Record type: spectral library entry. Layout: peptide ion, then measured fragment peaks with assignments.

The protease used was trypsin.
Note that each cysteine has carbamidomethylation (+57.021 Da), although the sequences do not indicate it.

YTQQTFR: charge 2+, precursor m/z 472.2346
moz:136.074 abundance:2 id:imm(Y)
moz:174.112 abundance:1
moz:175.144 abundance:5
moz:192.145 abundance:16
moz:202.107 abundance:1
moz:237.130 abundance:19 id:a2
moz:240.090 abundance:1
moz:247.072 abundance:2
moz:257.146 abundance:1
moz:265.113 abundance:21 id:b2
moz:322.196 abundance:12 id:y2
moz:322.645 abundance:3
moz:323.181 abundance:1
moz:331.171 abundance:14 id:y5-H2O²⁺
moz:331.656 abundance:3 id:y5-NH3²⁺
moz:340.188 abundance:15 id:y5²⁺
moz:340.625 abundance:1
moz:341.177 abundance:2
moz:375.171 abundance:7 id:b3-H2O
moz:390.729 abundance:7
moz:393.213 abundance:4
moz:410.222 abundance:1
moz:423.271 abundance:18
moz:424.191 abundance:1
moz:432.739 abundance:1
moz:441.212 abundance:2
moz:441.720 abundance:3
moz:445.903 abundance:3
moz:446.234 abundance:2
moz:450.248 abundance:1
moz:454.232 abundance:3
moz:454.723 abundance:9
moz:455.265 abundance:2
moz:462.264 abundance:1
moz:462.787 abundance:5
moz:463.224 abundance:100 id:precursor-H2O²⁺
moz:463.717 abundance:23 id:precursor-NH3²⁺
moz:521.237 abundance:7 id:b4
moz:533.315 abundance:2
moz:551.294 abundance:35 id:y4
moz:552.266 abundance:1
moz:604.280 abundance:2 id:b5-H2O
moz:605.188 abundance:2
moz:622.290 abundance:4 id:b5
moz:661.362 abundance:2 id:y5-H2O
moz:662.334 abundance:5 id:y5-NH3
moz:679.356 abundance:91 id:y5
moz:680.315 abundance:4
moz:751.320 abundance:2 id:b6-H2O
moz:762.380 abundance:2 id:y6-H2O
moz:769.347 abundance:2 id:b6
moz:780.395 abundance:14 id:y6
moz:790.371 abundance:3
Reliability: 99%